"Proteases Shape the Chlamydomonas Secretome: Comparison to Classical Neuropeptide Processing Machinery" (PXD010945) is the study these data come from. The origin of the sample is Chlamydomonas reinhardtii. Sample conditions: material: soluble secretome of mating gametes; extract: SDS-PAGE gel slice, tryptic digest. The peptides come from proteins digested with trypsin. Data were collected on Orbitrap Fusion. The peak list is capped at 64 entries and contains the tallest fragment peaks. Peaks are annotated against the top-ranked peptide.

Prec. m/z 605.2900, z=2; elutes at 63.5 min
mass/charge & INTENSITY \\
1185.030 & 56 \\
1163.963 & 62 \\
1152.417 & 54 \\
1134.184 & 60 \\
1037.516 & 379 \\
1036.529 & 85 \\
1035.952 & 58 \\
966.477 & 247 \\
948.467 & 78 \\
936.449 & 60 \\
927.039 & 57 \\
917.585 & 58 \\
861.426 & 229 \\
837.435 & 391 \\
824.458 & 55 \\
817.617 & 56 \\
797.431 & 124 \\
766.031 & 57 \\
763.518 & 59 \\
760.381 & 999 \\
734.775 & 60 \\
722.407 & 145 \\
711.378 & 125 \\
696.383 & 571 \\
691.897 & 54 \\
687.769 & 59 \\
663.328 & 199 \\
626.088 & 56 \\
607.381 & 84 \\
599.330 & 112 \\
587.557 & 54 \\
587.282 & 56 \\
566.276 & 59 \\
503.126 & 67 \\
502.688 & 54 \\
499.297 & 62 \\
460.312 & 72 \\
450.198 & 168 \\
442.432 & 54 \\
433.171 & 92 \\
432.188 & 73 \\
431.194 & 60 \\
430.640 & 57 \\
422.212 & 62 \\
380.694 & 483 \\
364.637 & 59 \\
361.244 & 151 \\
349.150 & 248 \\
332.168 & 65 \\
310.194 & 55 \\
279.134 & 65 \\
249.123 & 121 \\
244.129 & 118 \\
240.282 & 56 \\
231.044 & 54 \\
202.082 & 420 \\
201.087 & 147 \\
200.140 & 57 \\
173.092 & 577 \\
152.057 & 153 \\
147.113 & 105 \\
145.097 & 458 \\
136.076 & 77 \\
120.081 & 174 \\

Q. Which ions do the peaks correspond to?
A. 760.381 is y6; 696.383 is y6-CH4SO; 380.694 is y6^2; 202.082 is b2; 349.150 is b3; 861.426 is y7; 663.328 is y5; 120.081 is Imm-F; 450.198 is b4; 797.431 is y7-CH4SO; 599.330 is y5-CH4SO; 433.171 is b4-NH3; 432.188 is b4-H2O; 332.168 is y5^2; 422.212 is y7-H2O^2; 566.276 is y4

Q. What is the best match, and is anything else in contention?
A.
* SNFTPPPM[Oxidation]FR: secure, 99%

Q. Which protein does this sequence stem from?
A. uracil phosphoribosyltransferase (CHLRE_11g467778v5, A0A2K3D7Z5), residues 69 to 78.

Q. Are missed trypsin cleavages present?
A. It has none.

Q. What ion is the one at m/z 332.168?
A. At m/z 332.168: y5^2, corresponding to the last 5 residues (PPMFR), charge 2+.